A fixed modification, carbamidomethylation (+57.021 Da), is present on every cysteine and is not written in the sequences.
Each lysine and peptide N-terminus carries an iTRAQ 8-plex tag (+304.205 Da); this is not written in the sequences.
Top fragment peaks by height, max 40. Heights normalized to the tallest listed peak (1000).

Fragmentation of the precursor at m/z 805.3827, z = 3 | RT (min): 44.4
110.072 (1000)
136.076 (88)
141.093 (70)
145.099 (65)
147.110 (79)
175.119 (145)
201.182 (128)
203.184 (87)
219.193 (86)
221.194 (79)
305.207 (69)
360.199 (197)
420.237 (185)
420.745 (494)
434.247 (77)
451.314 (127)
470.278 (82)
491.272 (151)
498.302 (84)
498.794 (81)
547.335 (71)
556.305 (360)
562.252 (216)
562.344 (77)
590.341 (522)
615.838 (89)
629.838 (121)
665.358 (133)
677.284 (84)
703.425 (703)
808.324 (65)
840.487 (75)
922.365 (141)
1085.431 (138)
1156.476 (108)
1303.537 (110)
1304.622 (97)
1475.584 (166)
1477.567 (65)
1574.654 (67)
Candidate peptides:
  DAVIHVGDFAYNMDSDNAR, probability 0.99
Elemental formula: C96[13C]7H156N29[15N]O35S | Mass error: -0.5 ppm | Intensity explained: 81% | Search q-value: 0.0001 | Observed mass: 2413.126 Da | Specificity: one end was not made by the enzyme
Fragment assignments: imm. H (110.07) | b4 (703.43) | b3 (590.34) | b5^2+ (420.75) | b8^2+ (556.31) | y5 (562.25) | y3 (360.20) | b1 (420.24) | y13 (1475.58) | b2 (491.27) | y1 (175.12) | y8 (922.37) | y9 (1085.43) | b10^2+ (665.36) | b9^2+ (629.84) | y11 (1303.54) | y10 (1156.48) | imm. Y (136.08) | y6 (677.28) | b6^2+ (470.28) | b7^2+ (498.79) | a3 (562.34) | b5 (840.49) | y14 (1574.65) | y7 (808.32)

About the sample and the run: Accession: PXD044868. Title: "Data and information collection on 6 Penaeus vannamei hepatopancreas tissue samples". This sample is of Penaeus vannamei origin. The sample: material: hepatopancreas; treatment: white spot syndrome virus infection; time: 12 h post infection. The proteins had been digested by trypsin. The mass spectrometer was Q Exactive HF.